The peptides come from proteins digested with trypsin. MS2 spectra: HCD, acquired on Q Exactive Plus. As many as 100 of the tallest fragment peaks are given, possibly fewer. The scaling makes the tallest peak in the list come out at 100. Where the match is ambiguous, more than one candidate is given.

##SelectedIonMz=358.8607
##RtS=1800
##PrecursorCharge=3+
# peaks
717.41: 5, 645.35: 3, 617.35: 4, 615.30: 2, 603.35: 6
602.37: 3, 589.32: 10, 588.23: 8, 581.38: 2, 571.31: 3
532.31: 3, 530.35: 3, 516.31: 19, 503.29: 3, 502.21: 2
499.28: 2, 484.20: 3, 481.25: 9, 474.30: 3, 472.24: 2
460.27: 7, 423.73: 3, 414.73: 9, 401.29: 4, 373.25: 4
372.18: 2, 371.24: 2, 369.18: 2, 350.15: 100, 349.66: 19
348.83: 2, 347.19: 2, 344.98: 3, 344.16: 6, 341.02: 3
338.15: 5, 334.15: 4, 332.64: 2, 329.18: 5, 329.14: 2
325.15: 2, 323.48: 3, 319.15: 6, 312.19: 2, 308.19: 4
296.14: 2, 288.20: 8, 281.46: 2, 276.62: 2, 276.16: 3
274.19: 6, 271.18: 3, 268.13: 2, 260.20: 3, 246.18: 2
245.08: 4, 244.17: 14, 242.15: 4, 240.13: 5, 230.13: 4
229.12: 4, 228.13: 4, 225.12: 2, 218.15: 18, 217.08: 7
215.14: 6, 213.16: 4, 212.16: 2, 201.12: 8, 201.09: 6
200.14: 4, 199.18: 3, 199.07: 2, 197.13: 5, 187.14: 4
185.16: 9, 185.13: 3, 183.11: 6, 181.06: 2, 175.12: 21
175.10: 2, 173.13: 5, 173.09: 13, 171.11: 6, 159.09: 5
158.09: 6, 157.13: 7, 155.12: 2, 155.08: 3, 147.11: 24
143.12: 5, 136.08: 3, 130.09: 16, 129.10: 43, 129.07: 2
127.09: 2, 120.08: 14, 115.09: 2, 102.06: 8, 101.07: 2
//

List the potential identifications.
LDEKELEAK 0.99

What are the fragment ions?
129.10 [y1-H2O], 147.11 [y1], 218.15 [y2], 130.09 [y1-NH3], 589.32 [y5], 414.73 [y7-H2O^2+], 481.25 [y8^2+], 102.06 [imm. E], 201.12 [a2], 460.27 [y4], 717.41 [y6], 329.18 [y3-H2O], 229.12 [b2], 200.14 [y2-H2O], 571.31 [y5-H2O], 423.73 [y7^2+], 347.19 [y3], 615.30 [b5], 472.24 [y8-H2O^2+]

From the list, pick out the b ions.
b2 and b5.

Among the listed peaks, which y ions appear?
y1, y2, y3, y4, y5, y6, y7 and y8.

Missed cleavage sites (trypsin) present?
The chain stayed uncut after K4, which makes 1.

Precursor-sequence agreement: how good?
Against the calculated m/z of 358.8608, the error is -0.2 ppm.